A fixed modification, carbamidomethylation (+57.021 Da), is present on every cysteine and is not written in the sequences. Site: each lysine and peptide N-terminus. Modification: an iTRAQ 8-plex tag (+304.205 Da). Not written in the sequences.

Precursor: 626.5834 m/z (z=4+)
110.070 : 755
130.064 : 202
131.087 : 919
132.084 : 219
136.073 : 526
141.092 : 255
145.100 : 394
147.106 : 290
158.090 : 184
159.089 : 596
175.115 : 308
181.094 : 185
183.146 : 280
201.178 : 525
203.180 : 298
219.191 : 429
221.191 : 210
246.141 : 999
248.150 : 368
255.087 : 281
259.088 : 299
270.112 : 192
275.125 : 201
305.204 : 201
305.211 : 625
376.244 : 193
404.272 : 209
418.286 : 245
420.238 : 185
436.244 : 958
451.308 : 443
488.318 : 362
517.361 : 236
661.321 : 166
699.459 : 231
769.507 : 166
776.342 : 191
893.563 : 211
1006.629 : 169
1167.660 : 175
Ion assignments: 488.318: y(4), 769.507: y(7), 1167.660: y(10), 158.090: y(1)-NH3, 376.244: y(7)-H2O++, 110.070: imm H, 159.089: imm W, 305.211: cleaved tag
Top hit: MPTEWIHHPWDAPLTVLR
Assignment confidence: weak
Neutral mass: 2502.304 Da

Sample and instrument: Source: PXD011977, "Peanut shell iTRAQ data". Sample from Arachis hypogaea. Conditions of this sample: run type: fraction series; material: shell; extract: high-pH reversed-phase peptide fraction; itraq channels: mixed treatment conditions. The peptides come from proteins digested with trypsin. What were the spectra measured on? TripleTOF 5600.